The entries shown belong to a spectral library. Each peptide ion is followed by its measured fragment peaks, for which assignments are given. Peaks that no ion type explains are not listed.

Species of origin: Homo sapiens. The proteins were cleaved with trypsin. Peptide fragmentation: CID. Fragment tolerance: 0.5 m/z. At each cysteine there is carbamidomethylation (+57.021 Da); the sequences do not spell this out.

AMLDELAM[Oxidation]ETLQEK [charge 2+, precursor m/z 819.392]
(386.26 171) = y3-H2O
(404.23 233) = y3
(517.27 410) = y4
(518.29 175) = y4 13C
(560.32 169) = b5
(618.33 511) = y5
(619.32 163) = y5 13C
(673.48 418) = b6
(718.54 539) = y12++
(744.37 421) = b7
(747.35 537) = y6
(748.38 209) = y6 13C
(894.48 506) = y7
(965.52 999) = y8
(966.64 353) = y8 13C
(1020.35 331) = b9
(1078.54 346) = y9
(1121.58 273) = b10
(1122.53 165) = b10 13C
(1207.71 161) = y10
(1216.65 299) = b11-H2O
(1217.71 166) = b11-H2O 13C
(1322.72 231) = y11
(1362.78 203) = b12
(1363.72 179) = b12 13C
ID confidence: secure, 99%

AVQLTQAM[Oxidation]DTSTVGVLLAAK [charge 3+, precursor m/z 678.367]
(402.30 317) = y4
(412.35 229) = b4
(513.42 232) = b5
(538.45 691) = b10++
(614.42 999) = y6
(615.61 201) = y6 13C
(623.45 464) = b6-H2O or b12-H2O++
(641.51 707) = b6
(671.47 936) = y7
(770.58 282) = y8
(811.63 447) = y16++
(816.61 838) = b16++
(958.71 232) = y10
ID confidence: secure, 99%